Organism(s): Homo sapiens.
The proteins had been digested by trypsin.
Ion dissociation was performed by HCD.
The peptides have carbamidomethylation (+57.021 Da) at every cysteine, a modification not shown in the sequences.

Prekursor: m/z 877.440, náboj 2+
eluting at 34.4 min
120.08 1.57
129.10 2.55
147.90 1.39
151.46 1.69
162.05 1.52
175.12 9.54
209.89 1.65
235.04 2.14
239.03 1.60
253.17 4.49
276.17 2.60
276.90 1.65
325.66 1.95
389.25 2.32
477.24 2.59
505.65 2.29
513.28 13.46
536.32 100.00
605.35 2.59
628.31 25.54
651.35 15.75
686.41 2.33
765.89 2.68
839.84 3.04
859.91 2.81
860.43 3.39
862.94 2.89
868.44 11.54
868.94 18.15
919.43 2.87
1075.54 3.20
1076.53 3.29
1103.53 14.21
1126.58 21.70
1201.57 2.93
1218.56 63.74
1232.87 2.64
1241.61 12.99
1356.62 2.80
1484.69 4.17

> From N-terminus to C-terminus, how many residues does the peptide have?
Its length is 15 residues.

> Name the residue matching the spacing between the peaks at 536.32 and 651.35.
The gap equals 115.03 and corresponds to asparagine (N) with deamidation, which has a residue mass of 115.03.

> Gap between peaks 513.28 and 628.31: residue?
The spacing of 115.03 matches aspartate (D), whose residue mass is 115.03.

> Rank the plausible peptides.
IRQDDTSSSIN[+0.9840]FLTR
How sure: 99%
Alternatives: n/a

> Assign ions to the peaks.
- 536.32: y4
- 1218.56: b11
- 628.31: b5
- 1126.58: y10
- 868.94: precursor-H2O++ isotope
- 651.35: y5
- 1103.53: b10
- 513.28: b4
- 1241.61: y11
- 868.44: precursor-H2O++
- 175.12: y1
- 253.17: b2-NH3
- 1484.69: y13
- 1075.54: a10
- 1356.62: y12
- 276.17: y2
- 389.25: y3
- 120.08: imm. F